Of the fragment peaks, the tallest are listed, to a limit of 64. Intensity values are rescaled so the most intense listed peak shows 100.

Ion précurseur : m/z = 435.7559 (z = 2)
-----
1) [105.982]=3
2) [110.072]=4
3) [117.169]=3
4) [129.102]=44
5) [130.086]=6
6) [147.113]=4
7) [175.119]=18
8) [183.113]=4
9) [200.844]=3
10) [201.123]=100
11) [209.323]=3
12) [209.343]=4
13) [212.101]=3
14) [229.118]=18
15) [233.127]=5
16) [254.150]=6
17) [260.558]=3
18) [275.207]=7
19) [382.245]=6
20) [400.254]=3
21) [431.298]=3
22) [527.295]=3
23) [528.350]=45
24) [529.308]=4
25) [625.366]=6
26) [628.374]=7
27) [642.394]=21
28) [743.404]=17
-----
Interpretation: DLNPGVKK
Chance of being right: 0.99
Alternatives: none
Modifications: none
Chemical formula: C38H67N11O12
Precursor error: +0.2 ppm
Explained intensity: 76%
Protein match: LIM and cysteine-rich domains protein 1 (LMCD1, Q9NZU5)
Position in protein: 7-14
Protein's organism: Homo sapiens
Stretches of unproven order: D1-L2, G5-V6
Fragment assignments: a2 (201.123) | y5 (528.350) | y1-H2O (129.102) | y6 (642.394) | b2 (229.118) | y2 (275.207) | int PGV (254.150) | int PGVK (382.245) | y1-NH3 (130.086) | y6-NH3 (625.366) | y1 (147.113) | int NP (212.101) | y4 (431.298)

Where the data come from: The origin of the sample is Homo sapiens. Conditions of this sample: run type: fraction series; material: kidney cortex biopsy, pooled; fraction: gel slice 15. Digestion: trypsin. MS instrument: Q Exactive HF.